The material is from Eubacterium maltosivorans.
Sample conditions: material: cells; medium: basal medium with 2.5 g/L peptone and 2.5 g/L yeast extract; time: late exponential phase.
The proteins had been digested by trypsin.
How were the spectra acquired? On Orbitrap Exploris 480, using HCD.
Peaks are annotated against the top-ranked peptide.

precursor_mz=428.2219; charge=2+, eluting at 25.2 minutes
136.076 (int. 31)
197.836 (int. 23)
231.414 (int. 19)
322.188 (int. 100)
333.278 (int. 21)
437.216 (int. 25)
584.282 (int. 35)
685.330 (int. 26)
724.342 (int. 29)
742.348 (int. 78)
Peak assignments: 322.188 y2 | 437.216 y3 | 584.282 y4 | 685.330 y5 | 724.342 y6-18 | 742.348 y6
Call: LGTFDFR [0.99]
Mods: none | Molecular formula: C40H58N10O11 | Precursor error: +0.7 ppm | Intensity explained: 76% | Cleavages seen: 5 of 6 | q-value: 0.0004 | From protein: Dihydrolipoyl dehydrogenase (lpdA, A0A4P9CBA1) | Position in protein: 368-374 | Measured neutral mass: 854.429 Da